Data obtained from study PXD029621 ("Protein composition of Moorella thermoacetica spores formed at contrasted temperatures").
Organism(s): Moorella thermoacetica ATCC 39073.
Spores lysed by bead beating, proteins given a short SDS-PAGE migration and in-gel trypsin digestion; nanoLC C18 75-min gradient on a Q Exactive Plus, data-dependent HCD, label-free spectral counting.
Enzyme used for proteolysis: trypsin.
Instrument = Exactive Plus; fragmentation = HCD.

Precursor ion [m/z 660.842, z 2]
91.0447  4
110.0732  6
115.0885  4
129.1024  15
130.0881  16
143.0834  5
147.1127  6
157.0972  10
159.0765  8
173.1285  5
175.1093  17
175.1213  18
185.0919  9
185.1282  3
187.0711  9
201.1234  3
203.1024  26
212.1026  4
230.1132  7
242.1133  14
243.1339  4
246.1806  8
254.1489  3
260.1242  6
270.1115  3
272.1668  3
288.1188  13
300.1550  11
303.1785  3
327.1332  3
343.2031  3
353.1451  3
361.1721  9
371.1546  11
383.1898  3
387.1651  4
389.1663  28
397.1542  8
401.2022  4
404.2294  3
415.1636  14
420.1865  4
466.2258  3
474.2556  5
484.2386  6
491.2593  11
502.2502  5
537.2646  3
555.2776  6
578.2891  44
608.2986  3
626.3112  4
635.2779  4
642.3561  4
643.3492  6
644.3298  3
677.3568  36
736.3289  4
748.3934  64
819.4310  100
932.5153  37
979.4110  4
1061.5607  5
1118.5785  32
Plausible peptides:
#1 TTGEIAAVSSTQR (very strong)
Chemical formula: C53H93N17O22 | Calculated mass: 1319.6681 Da | Residues whose order the peaks leave open: none
Fragment matches:
- 159.0765: internal-TG
- 175.1093: a2
- 175.1213: y1
- 185.0919: b2-H2O
- 185.1282: internal-IA
- 187.0711: internal-GE
- 203.1024: b2
- 242.1133: b3-H2O
- 243.1339: internal-EI
- 260.1242: b3
- 288.1188: internal-TGE
- 300.1550: internal-GEI
- 303.1785: y2
- 361.1721: a4
- 371.1546: b4-H2O
- 389.1663: b4
- 401.2022: internal-TGEI
- 404.2294: y3
- 474.2556: a5
- 484.2386: b5-H2O
- 491.2593: y4
- 502.2502: b5
- 555.2776: b6-H2O
- 578.2891: y5
- 626.3112: b7-H2O
- 644.3298: b7
- 677.3568: y6
- 748.3934: y7
- 819.4310: y8
- 932.5153: y9
- 1061.5607: y10
- 1118.5785: y11
Likely also present: AASLNETGSAHTY [z=2] - b3 230.1132, y3 420.1865, y6 635.2779, y7 736.3289, y9 979.4110